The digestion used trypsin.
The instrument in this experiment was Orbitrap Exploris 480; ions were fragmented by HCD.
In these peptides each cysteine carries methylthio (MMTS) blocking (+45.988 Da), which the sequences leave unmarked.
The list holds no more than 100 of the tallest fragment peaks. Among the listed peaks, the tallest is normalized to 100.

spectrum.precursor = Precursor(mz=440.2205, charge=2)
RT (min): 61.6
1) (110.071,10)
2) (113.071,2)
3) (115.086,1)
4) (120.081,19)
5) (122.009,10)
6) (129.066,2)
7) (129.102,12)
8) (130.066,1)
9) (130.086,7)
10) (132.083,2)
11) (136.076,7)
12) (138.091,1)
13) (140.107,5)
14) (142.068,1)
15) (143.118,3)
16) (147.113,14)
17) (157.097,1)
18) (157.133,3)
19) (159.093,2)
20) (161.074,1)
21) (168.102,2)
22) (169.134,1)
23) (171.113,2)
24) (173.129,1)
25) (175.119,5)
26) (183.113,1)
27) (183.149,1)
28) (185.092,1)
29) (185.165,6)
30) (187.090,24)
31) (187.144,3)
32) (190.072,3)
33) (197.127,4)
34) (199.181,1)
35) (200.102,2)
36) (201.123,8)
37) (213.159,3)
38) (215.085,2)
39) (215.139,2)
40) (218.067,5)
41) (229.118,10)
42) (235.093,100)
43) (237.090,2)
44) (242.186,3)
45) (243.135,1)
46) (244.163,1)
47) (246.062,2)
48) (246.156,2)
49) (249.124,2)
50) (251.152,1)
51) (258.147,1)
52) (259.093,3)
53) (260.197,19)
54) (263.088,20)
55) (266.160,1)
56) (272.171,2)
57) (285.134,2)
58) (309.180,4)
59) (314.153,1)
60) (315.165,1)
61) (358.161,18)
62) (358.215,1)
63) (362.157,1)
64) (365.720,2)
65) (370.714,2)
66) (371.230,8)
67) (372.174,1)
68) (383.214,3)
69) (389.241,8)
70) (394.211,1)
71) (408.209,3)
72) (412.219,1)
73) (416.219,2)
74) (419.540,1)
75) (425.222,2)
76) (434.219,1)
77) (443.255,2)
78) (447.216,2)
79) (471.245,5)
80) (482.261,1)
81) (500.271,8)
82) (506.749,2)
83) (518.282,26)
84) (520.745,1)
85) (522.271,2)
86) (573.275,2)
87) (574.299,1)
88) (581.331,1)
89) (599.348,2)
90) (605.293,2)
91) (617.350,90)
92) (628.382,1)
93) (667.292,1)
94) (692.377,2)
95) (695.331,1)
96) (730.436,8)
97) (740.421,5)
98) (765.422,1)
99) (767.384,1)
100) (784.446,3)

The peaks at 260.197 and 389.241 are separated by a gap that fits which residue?
The difference is 129.044, which corresponds to glutamate (E), residue mass 129.043.

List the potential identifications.
CLVEELK
Confidence in the match: 99%
Close rivals: none

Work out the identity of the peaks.
a1 = 122.009, y1-18 = 129.102, y1-17 = 130.086, y1 = 147.113, internal-LV-28 = 185.165, internal-VE-28 = 201.123, internal-LV = 213.159, internal-EL-28 = 215.139, internal-VE = 229.118, a2 = 235.093, y2-18 = 242.186, internal-EL = 243.135, internal-EE = 259.093, y2 = 260.197, b2 = 263.088, y5^2+ = 309.180, internal-VEE = 358.161, b3 = 362.157, y6^2+ = 365.720, y3-18 = 371.230, internal-EEL = 372.174, y3 = 389.241, internal-LVEE = 471.245, y4-18 = 500.271, y4 = 518.282, y5 = 617.350, y6 = 730.436

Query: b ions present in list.
b2 and b3.